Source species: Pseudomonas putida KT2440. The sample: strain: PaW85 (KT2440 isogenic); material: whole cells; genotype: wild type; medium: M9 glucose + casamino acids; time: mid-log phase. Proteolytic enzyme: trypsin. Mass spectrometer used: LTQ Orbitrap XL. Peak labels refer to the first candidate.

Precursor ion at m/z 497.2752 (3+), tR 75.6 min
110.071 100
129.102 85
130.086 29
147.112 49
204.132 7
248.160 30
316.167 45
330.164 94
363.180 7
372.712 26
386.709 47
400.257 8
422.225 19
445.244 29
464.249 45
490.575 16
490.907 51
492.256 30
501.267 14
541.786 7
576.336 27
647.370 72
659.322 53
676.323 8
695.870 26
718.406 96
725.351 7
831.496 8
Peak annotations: 147.11 y1 +K; 248.16 y2 +T; 576.34 y6; 647.37 y7 +A; 718.41 y8 +A; 831.50 y9 +L; 445.24 y13^3; 695.87 y14^2 +G; 464.25 y14^3; 659.32 b6; 330.16 b6^2; 386.71 b7^2 +L; 422.23 b8^2 +A; 501.27 b10^2 +AS; 130.09 y1-NH3; 492.26 b10-H2O^2; 541.79 b11-H2O^2; 129.10 a2; 110.07 imm H
Call: VGHDLHLAASVAATK (confidence 0.99)
Mods: none; Chemical formula: C65H108N20O20; Calculated mass: 1488.8049 Da; Mass error: -0.7 ppm; Bonds covered: 9 of 14; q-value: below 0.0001; Taxon: Pseudomonas putida; Neutral mass: 1488.804 Da